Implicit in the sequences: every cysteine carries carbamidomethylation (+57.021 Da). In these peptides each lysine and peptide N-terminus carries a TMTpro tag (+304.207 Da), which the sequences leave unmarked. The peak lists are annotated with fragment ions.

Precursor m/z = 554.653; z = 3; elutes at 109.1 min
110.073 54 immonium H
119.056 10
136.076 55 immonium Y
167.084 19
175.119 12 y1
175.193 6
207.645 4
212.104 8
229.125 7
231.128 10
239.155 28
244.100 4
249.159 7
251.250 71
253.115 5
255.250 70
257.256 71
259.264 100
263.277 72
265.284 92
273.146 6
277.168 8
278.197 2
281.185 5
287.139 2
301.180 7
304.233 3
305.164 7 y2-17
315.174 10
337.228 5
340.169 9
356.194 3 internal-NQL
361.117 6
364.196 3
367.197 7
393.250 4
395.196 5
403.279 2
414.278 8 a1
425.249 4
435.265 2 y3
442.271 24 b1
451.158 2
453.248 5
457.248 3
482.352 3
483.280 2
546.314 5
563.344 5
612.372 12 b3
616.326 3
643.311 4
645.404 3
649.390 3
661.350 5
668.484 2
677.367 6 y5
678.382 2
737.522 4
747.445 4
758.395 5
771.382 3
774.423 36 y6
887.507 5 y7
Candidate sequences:
1. HLGYLPNQLFR (0.70)

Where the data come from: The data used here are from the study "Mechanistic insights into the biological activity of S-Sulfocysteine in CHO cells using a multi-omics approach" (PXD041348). Derived from Cricetulus griseus. Recorded for this sample: run type: fraction series; strain: CHO-K1 GS; material: cells; extract: tryptic peptides, high pH reversed-phase fraction; fraction: fraction 4. The protease here was trypsin. The instrument in this experiment was timsTOF Pro.